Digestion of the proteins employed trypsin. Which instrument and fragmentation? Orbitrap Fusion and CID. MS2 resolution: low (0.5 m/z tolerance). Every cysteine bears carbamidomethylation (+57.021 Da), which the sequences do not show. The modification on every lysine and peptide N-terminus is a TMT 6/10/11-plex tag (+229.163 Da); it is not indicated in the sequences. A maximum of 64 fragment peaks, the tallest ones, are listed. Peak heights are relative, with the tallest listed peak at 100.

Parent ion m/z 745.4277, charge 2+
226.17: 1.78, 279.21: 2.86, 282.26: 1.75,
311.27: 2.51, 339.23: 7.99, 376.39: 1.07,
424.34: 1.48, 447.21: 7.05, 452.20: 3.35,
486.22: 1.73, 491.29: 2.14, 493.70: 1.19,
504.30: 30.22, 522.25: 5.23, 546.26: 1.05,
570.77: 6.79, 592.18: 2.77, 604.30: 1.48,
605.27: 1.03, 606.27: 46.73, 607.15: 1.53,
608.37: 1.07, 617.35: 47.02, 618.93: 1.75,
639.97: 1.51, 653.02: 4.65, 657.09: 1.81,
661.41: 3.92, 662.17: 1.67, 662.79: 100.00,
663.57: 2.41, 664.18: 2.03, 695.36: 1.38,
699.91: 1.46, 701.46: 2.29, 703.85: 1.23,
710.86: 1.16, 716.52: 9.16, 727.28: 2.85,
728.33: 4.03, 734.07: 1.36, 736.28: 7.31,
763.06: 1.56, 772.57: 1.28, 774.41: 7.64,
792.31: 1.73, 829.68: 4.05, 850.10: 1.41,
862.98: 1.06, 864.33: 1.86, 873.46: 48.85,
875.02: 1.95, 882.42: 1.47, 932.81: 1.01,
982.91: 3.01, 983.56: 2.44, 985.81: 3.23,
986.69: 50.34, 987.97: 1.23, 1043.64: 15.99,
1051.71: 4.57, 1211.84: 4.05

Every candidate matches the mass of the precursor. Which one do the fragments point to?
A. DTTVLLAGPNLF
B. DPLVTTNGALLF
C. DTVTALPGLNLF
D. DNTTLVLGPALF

DNTTLVLGPALF, candidate D.

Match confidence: very high, 99%
Explained peaks: 986.69 b7, 873.46 b6, 617.35 y6, 504.30 y5, 1043.64 b8, 716.52 y7, 774.41 b5, 447.21 y4, 1211.84 b10, 829.68 y8, 661.41 b4, 279.21 y2